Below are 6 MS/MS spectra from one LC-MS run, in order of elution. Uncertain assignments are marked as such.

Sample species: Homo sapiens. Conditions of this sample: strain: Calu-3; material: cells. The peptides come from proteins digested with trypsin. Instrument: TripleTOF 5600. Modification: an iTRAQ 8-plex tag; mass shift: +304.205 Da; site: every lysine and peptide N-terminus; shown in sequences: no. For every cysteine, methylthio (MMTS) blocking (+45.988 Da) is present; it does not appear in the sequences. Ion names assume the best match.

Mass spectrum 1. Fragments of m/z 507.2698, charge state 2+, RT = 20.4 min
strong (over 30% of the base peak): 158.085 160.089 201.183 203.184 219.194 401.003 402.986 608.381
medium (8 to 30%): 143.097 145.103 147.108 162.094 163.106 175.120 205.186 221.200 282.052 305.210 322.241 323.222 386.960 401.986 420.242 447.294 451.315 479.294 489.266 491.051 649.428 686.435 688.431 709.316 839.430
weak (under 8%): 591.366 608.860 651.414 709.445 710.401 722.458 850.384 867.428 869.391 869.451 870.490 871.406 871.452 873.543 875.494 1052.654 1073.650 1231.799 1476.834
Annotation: none made
Candidate: none found

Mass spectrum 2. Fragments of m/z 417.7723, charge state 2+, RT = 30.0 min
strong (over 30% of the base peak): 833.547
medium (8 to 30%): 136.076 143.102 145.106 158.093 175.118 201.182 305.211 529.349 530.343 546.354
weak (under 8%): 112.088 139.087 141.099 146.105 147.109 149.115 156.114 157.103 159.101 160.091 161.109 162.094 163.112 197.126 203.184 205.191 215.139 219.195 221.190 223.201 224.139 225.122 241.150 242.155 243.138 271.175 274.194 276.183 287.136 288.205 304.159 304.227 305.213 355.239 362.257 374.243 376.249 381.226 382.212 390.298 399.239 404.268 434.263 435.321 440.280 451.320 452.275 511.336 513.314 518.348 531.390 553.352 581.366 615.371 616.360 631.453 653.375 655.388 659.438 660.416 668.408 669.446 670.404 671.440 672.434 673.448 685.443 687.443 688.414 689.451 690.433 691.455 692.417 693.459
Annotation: none made
Candidate: no reliable match

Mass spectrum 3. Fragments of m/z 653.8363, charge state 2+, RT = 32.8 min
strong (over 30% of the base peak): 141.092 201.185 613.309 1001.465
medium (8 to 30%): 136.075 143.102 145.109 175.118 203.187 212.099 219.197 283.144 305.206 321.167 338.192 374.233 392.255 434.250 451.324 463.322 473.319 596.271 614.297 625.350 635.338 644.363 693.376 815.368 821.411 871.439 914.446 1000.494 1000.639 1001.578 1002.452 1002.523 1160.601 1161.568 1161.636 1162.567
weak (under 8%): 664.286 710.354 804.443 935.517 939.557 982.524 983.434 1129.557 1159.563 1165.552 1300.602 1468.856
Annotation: none made
Candidate: no reliable match

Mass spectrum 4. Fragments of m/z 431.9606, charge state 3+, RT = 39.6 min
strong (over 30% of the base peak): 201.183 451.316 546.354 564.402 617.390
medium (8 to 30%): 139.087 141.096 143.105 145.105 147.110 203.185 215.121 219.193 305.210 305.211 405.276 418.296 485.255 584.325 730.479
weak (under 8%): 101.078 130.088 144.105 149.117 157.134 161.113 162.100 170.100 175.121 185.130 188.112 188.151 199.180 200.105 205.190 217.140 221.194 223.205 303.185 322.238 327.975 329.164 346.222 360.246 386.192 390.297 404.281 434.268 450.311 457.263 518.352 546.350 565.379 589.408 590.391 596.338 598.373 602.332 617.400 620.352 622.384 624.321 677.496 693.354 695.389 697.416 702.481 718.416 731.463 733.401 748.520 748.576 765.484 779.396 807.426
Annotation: none made
Candidate: no reliable match

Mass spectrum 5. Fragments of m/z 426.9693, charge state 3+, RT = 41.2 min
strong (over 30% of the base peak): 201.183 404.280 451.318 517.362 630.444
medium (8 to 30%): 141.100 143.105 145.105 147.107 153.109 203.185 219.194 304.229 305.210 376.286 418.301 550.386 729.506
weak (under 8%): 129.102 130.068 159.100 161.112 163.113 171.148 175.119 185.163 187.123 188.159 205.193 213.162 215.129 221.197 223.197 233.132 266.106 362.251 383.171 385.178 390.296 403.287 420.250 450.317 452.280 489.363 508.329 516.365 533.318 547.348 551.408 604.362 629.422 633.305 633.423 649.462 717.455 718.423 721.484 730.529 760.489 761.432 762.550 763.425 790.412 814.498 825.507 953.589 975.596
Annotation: none made
Candidate: unknown

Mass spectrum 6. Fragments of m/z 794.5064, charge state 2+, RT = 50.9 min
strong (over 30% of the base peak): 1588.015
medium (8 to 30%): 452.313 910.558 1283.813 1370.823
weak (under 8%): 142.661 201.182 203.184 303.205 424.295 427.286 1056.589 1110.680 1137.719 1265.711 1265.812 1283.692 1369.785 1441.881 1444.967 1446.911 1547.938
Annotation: none made
Candidate: no confident match